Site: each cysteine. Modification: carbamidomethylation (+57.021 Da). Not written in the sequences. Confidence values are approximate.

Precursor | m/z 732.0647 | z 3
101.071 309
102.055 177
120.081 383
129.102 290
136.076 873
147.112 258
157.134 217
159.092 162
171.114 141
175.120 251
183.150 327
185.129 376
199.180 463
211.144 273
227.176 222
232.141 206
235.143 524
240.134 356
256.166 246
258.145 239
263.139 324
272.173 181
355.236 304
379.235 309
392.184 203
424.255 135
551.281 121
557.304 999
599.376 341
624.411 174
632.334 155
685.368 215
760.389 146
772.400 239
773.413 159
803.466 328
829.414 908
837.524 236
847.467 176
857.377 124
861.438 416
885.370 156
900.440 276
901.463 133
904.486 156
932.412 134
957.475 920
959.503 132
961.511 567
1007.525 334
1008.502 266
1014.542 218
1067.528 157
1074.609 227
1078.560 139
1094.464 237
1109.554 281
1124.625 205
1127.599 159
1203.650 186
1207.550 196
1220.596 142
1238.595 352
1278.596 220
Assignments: 101.071 imm. Q, 102.055 imm. E, 175.120 y1, 199.180 a2, 227.176 b2, 232.141 y2, 355.236 b3, 557.304 y5, 624.411 b6, 685.368 y6, 772.400 y7, 829.414 y8, 837.524 b8, 900.440 y9, 957.475 y10, 1109.554 y12-H2O, 1124.625 b11, 1127.599 y12, 1238.595 y13-H2O
Putative peptide: IIQLGVNVTEGLGAGSQPEVGR (very high)
Modifications: none; Error: -1.4 ppm; Bonds covered: 14 of 21; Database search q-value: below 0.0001; Precursor neutral mass: 2193.172 Da; Residues the ladder does not order: L4-V6, N7-V8, T9-E10, P18-V20
Looks chimeric with: YVEGGSYEYAAGM(+15.99)GFPELIK/3 at m/z 733.00, with 147.112 y1, 263.139 b2, 392.184 b3, 599.376 y5, 803.466 y7, 885.370 b8, 1007.525 y9, 1078.560 y10

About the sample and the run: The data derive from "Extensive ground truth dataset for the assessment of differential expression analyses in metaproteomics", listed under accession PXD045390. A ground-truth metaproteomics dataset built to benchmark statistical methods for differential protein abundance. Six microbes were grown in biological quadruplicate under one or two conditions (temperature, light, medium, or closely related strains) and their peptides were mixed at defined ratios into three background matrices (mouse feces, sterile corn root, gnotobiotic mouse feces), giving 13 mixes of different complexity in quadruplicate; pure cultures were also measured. Protease used: trypsin. These are HCD spectra acquired on Orbitrap Exploris 480.